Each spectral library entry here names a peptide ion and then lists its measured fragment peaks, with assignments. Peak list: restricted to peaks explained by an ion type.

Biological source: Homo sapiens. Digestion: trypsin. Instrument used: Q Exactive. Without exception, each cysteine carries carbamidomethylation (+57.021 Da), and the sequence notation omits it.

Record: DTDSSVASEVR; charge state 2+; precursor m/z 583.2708
moz = 175.118; int = 4030; ion = y1
moz = 189.086; int = 2675; ion = a2
moz = 199.071; int = 2121; ion = b2-H2O
moz = 217.081; int = 2771; ion = b2
moz = 258.144; int = 1532; ion = internal SVA
moz = 274.186; int = 1739; ion = y2
moz = 314.098; int = 670; ion = b3-H2O
moz = 419.141; int = 548; ion = b4
moz = 490.258; int = 2841; ion = y4
moz = 561.297; int = 9999; ion = y5
moz = 660.367; int = 5220; ion = y6
moz = 747.392; int = 3818; ion = y7
moz = 834.426; int = 4782; ion = y8
moz = 949.457; int = 8187; ion = y9
Conf.: secure